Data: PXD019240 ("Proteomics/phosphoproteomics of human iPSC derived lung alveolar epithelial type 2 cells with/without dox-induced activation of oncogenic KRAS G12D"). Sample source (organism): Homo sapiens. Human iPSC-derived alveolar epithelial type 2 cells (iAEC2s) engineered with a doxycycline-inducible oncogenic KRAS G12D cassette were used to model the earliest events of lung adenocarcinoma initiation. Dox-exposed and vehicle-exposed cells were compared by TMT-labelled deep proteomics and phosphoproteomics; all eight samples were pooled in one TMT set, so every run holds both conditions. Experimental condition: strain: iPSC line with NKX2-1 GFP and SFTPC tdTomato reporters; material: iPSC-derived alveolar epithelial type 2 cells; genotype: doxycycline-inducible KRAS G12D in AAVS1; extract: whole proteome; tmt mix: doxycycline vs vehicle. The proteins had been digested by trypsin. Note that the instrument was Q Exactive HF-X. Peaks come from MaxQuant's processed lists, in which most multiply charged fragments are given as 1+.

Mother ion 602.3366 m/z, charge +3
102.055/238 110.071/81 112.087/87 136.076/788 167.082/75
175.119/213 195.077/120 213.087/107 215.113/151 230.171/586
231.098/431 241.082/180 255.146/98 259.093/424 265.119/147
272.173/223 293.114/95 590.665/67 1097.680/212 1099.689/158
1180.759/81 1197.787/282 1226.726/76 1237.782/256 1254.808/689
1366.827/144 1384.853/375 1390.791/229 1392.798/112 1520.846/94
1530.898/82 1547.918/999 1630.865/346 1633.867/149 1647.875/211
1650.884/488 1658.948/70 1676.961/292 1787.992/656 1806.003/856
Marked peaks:
y1 175.119
y2 272.173
y6 1197.787
y7 1254.808
b2 259.093
y2-NH3 255.146
y6-NH3 1180.759
y7-NH3 1237.782
y8-NH3 1366.827
b2-H2O 241.082
a1 102.055
a2 231.098
int. EY-CO 265.119
int. EY 293.114
imm. R-NH3 112.087
imm. Y 136.076
cleaved tag 230.171
Putative peptide: EEYEGPNK[+229.1629]K[+229.1629]PR
ID confidence: very strong
Formula: C74[13C]8H131N19[15N]2O24
Calculated mass: 1803.9885 Da
Precursor error: -0.3 ppm
Cleavages seen: 5 of 10
Protein: Splicing factor, proline- and glutamine-rich (SFPQ, P23246)
Location: 696-706
Taxon: Homo sapiens
Measured neutral mass: 1803.988 Da
Order not shown by the fragments: Y3-E4, P6-K9